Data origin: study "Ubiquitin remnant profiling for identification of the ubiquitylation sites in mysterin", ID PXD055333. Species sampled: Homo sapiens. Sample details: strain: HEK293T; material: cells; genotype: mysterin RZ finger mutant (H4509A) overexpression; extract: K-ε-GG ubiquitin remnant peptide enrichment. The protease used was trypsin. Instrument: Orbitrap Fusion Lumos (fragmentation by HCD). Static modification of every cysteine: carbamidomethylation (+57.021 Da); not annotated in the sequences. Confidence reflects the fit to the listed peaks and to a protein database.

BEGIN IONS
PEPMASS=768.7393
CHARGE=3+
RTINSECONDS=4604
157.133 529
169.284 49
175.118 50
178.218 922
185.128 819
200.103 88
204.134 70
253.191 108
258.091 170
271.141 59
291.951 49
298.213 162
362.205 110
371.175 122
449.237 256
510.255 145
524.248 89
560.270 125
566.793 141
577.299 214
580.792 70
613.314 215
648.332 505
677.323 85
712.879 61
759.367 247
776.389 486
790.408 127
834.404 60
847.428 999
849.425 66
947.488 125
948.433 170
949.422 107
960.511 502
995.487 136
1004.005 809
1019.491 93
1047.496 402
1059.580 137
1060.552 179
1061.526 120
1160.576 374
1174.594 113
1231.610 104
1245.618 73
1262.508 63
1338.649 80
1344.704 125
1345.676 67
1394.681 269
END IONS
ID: AILPCIK[GG]GYDVIAQAQSGTGK (tentative, 50%) or AIIPCIK[GG]GYDVIAQAQSGTGK (tentative, 50%)
I/L variants: identical fragment masses.
Annotation under the best match: a2 157.133; b2 185.128; int(AQ) 200.103; y2 204.134; int(PC) 258.091; int(AQA) 271.141; b3 298.213; y4 362.205; int(LPC) 371.175; y5 449.237; y6-NH3 560.270; y6 577.299; int(PCIK[GG]) 613.314; y7 648.332; y8-NH3 759.367; y8 776.389; y9 847.428; y10 960.511; y18-NH3^2+ 995.487; y18^2+ 1004.005; y11 1059.580; y19^2+ 1060.552; y12 1174.594; b10 1245.618; b11 1344.704; y14 1394.681